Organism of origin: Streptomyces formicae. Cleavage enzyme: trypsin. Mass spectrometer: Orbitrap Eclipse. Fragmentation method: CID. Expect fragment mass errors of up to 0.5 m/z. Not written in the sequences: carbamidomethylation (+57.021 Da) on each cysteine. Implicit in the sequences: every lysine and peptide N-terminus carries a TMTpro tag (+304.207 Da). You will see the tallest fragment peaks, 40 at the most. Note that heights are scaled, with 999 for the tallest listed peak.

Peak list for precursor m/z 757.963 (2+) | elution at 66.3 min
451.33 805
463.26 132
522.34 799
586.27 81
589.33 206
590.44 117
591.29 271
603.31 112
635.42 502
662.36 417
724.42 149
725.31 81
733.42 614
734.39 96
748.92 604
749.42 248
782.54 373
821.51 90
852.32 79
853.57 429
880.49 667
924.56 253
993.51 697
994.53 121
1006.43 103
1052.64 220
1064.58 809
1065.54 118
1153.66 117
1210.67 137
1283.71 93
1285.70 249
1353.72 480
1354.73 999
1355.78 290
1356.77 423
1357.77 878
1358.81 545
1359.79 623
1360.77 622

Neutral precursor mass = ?
Take the m/z, subtract 1.00728, multiply what remains by 2, and you get 1513.911 Da.

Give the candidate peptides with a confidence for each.
GTQAAFLAK
Match confidence: confident
Close rivals: nothing close

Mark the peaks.
451.33  y1
463.26  b2
522.34  y2
591.29  b3
635.42  y3
662.36  b4
733.42  b5
734.39  b5 13C
748.92  precursor-H2O(2+)
782.54  y4
852.32  a6
853.57  y5
880.49  b6
924.56  y6
993.51  b7
994.53  b7 13C
1052.64  y7
1064.58  b8
1065.54  b8 13C
1153.66  y8

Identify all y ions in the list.
y1, y2, y3, y4, y5, y6, y7 and y8.

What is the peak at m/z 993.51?
The ion observed at m/z 993.51 is b7. It represents the first 7 residues (GTQAAFL), charge 1+.

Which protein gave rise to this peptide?
Adenylate kinase (adk, A0ABY3WJ06), residues 14 to 22.

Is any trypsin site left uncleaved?
None present.